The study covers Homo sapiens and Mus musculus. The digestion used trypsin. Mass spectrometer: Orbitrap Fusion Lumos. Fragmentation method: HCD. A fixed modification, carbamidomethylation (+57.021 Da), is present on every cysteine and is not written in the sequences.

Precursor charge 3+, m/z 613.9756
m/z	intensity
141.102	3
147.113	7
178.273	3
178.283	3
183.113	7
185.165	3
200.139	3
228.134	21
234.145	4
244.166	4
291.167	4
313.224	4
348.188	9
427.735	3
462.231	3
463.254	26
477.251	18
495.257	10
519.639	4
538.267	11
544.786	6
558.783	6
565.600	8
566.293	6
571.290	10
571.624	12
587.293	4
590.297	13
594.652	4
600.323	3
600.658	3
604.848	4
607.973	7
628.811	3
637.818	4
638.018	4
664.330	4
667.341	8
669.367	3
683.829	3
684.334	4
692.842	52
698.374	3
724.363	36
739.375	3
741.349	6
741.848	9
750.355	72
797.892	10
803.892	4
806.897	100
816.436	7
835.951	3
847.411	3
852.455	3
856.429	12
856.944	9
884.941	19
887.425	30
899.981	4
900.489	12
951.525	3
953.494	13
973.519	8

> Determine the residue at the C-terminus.
Residue: lysine (K).

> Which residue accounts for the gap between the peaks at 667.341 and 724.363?
They sit 57.022 apart, and that matches glycine (G) (residue mass 57.021).

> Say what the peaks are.
147.11 [y1], 200.14 [a3], 228.13 [b3], 234.15 [y2], 291.17 [y3], 348.19 [y4], 477.25 [b9++], 495.26 [y5], 538.27 [y15+++], 558.78 [b10++], 566.29 [y6], 571.29 [y16+++], 571.62 [y16+++ isotope], 587.29 [b11++], 590.30 [y17+++], 607.97 [precursor-H2O+++], 628.81 [b12-H2O++], 637.82 [b12++], 664.33 [y12++], 667.34 [y7], 669.37 [b7], 684.33 [y13-NH3++], 692.84 [y13++], 724.36 [y8], 741.35 [y14-H2O++], 741.85 [y14-NH3++], 750.36 [y14++], 797.89 [y15-H2O++], 803.89 [b16++], 806.90 [y15++], 816.44 [b8], 847.41 [b17++], 856.43 [y16++], 884.94 [y17++], 887.43 [y9], 953.49 [b9]

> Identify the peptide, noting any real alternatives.
AGVLDGRFHYGTAFGGSK, probability 99%